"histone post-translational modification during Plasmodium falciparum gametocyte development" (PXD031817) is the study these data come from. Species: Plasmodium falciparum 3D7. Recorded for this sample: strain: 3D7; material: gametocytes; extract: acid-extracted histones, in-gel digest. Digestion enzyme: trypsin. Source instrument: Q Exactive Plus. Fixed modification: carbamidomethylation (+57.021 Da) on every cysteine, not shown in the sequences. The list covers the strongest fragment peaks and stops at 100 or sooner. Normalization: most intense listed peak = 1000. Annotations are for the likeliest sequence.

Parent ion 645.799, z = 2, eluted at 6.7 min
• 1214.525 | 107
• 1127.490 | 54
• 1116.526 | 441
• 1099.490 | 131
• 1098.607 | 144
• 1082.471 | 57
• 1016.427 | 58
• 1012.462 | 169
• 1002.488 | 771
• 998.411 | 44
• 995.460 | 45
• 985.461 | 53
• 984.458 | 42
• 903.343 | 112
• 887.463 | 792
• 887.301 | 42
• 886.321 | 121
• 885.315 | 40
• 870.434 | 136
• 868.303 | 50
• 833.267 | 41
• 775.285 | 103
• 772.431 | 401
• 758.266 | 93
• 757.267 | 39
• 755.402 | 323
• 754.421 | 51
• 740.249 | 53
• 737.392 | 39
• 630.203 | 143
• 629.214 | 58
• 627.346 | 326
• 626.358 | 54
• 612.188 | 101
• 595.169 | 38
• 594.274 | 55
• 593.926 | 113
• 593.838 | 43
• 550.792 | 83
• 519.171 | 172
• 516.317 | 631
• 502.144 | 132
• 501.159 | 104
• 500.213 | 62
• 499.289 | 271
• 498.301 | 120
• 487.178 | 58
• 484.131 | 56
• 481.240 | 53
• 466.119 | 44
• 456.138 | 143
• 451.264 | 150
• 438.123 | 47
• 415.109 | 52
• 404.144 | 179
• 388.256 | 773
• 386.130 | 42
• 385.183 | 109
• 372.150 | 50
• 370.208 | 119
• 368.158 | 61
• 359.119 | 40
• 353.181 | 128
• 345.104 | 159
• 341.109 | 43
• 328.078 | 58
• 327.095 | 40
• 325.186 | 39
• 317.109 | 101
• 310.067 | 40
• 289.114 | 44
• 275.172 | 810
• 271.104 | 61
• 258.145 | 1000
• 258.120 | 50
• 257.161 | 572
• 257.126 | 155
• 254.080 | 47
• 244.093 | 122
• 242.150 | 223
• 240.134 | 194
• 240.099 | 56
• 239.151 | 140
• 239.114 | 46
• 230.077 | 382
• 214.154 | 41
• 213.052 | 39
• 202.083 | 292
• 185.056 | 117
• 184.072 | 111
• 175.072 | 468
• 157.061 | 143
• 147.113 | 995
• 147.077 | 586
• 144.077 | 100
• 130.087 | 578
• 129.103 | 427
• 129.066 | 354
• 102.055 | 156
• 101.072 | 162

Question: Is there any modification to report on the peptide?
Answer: No, there is none to report.

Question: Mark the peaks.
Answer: {"258.145": "y2-NH3+", "147.113": "y1+", "275.172": "y2+", "887.463": "y7+", "388.256": "y3+", "1002.488": "y8+", "516.317": "y4+", "147.077": "a2+", "130.087": "y1-NH3+", "257.161": "y2-H2O+", "175.072": "b2+", "1116.526": "y9+", "129.103": "y1-H2O+", "772.431": "y6+", "230.077": "int ND", "627.346": "y5-NH3+", "755.402": "y6-NH3+", "202.083": "int SN", "499.289": "y4-NH3+", "242.150": "int QI", "404.144": "b4+", "519.171": "b5+", "101.072": "imm. Q", "345.104": "int NDD", "257.126": "int QQ", "157.061": "b2-H2O+", "630.203": "b6-NH3+", "870.434": "y7-NH3+", "502.144": "b5-NH3+", "1099.490": "y9-NH3+", "244.093": "int DQ", "886.321": "b8-NH3+", "498.301": "y4-H2O+", "370.208": "int QQI", "903.343": "b8+", "184.072": "int SN-H2O", "385.183": "int QQQ", "501.159": "b5-H2O+", "775.285": "b7+", "317.109": "int SND", "758.266": "b7-NH3+", "500.213": "int DQQQ", "271.104": "b3-H2O+", "629.214": "b6-H2O+", "487.178": "int DDQQ", "1016.427": "b9+", "985.461": "y8-NH3+", "372.150": "int DQQ", "998.411": "b9-H2O+", "289.114": "b3+", "386.130": "b4-H2O+", "214.154": "int QI-CO", "359.119": "int DDQ", "757.267": "b7-H2O+"}

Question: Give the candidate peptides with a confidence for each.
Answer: SSNDDQQQIQK
Confidence in the match: 0.99

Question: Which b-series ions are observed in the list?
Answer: b2, b3, b4, b5, b7, b8 and b9.

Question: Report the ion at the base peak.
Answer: The ion observed at m/z 258.145 is y2-NH3+. It represents the last 2 residues (QK), charge 1+ after loss of ammonia.

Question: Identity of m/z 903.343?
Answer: That's b8+ at m/z 903.343, in other words the first 8 residues (SSNDDQQQ), charge 1+.